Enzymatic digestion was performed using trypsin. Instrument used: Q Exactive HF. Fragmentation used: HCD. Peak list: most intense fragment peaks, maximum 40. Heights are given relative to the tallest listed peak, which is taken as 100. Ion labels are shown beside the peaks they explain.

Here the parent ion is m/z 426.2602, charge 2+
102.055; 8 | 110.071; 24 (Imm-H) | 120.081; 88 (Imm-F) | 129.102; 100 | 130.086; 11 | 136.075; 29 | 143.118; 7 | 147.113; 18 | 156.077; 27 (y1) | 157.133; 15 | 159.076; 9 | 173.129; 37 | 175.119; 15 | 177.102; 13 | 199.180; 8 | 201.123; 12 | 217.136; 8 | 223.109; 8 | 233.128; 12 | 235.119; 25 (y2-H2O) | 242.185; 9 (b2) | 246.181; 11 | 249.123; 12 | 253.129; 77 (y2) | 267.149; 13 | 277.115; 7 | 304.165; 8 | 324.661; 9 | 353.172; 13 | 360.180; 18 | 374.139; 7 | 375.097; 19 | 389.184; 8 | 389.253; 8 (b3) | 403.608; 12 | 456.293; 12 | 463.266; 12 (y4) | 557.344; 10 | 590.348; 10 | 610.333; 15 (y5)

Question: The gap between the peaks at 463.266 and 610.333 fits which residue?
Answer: Observed difference: 147.067. Matching residue: phenylalanine (F). Residue mass: 147.068.

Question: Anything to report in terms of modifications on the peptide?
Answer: No, nothing to report.

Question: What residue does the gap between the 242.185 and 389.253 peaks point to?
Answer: Observed difference: 147.068. Matching residue: phenylalanine (F). Residue mass: 147.068.

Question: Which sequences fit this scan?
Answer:
  IKFPLPH, 90%

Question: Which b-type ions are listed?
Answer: b2 and b3.